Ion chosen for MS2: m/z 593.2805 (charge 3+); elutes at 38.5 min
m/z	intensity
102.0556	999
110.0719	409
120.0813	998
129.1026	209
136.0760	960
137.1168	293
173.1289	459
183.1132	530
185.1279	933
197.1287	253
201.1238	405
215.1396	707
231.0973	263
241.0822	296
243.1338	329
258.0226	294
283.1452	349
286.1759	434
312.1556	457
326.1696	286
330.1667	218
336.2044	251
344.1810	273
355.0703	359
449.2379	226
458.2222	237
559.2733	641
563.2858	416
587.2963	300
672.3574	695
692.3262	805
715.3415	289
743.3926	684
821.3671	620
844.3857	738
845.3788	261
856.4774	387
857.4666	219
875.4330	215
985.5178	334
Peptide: VVHSYEELEENYTR(+10) - confident, 99%
Modified residues: a heavy SILAC label on R14; Formula: C71[13C]6H114N16[15N]4O28; Mass error: +0.1 ppm; Intensity explained: 39%; Bond coverage: 9 of 13; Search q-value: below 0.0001; Source protein: Pyruvate carboxylase, mitochondrial (PC, P11498); Residues: 206-219
Fragment assignments: 102.0556 Imm-E; 110.0719 Imm-H; 136.0760 Imm-Y; 185.1279 y1; 286.1759 y2; 336.2044 b3; 449.2379 y3; 563.2858 y4; 692.3262 y5; 715.3415 b6; 821.3671 y6; 844.3857 b7

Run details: Recorded for this sample: organism: Homo sapiens; hepatitis C virus; strain: Huh7.5; material: cell lysate streptavidin pull-down; extract: biotinylated proteins, streptavidin enrichment, in-gel trypsin digest. enzyme=trypsin. Acquisition details: instrument Q Exactive, fragmentation HCD.